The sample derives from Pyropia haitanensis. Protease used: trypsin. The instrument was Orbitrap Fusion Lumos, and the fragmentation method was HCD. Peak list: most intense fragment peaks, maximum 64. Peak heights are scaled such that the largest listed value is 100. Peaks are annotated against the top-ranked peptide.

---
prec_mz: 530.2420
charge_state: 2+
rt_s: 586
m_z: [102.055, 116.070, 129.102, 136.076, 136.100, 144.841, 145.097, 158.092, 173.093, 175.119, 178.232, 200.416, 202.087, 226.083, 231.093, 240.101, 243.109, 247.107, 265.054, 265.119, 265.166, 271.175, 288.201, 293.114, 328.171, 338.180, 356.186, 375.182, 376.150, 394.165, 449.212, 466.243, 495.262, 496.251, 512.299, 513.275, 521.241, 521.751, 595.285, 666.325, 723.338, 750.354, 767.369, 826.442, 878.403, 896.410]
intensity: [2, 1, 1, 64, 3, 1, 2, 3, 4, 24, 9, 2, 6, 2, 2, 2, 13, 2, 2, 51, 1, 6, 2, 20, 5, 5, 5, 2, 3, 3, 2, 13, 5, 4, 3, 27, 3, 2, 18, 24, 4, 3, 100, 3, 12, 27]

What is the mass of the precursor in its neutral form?
Neutral mass: 1058.469 Da; formula: (m/z − 1.00728) × 2.

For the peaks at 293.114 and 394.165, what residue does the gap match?
It works out to 101.051, which fits threonine (T) (residue mass 101.048).

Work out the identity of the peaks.
175.119 -> y1, 338.180 -> y2, 466.243 -> y3, 595.285 -> y4, 666.325 -> y5, 767.369 -> y6, 896.410 -> y7, 293.114 -> b2, 394.165 -> b3, 158.092 -> y1-NH3, 449.212 -> y3-NH3, 750.354 -> y6-NH3, 375.182 -> y6-H2O 2+, 878.403 -> y7-H2O, 376.150 -> b3-H2O, 265.119 -> a2, 521.241 -> p-H2O 2+, 145.097 -> int(TA-CO), 173.093 -> int(TA), 102.055 -> immonium E, 136.076 -> immonium Y

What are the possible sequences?
YETAEQYR
Reliability: 99%
Close rivals: none close

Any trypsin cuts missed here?
The peptide contains none.